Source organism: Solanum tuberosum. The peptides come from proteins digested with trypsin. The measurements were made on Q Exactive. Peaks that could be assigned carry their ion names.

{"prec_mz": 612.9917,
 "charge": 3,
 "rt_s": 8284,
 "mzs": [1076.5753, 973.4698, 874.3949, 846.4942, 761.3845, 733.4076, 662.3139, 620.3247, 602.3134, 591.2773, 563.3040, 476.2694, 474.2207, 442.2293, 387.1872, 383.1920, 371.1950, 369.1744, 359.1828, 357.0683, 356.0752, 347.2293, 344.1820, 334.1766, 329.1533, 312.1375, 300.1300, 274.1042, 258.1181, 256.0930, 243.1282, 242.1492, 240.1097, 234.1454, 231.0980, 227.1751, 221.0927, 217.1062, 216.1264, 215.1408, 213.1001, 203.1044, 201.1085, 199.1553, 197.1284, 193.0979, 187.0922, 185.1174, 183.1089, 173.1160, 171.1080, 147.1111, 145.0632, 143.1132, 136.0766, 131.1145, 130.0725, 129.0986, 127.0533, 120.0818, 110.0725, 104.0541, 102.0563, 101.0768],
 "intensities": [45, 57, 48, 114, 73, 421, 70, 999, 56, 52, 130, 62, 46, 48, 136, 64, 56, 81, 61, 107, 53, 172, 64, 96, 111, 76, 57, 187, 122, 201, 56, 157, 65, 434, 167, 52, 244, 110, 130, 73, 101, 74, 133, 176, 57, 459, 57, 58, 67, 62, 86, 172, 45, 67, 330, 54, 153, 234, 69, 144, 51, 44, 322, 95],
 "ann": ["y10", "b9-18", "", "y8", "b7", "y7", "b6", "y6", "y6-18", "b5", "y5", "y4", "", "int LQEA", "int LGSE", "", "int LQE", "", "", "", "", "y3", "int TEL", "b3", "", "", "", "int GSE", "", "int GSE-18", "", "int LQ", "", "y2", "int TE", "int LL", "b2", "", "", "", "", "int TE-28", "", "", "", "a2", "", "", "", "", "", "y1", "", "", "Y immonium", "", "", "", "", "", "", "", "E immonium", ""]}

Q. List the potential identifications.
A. GYLQEAVTELLGSEISK
Probability: 99%

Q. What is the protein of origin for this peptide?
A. Phosphotransferase (HXKRP1, M1ALJ6), residues 488 to 504 (shared; other genes: 1).

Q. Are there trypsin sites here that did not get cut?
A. None were missed.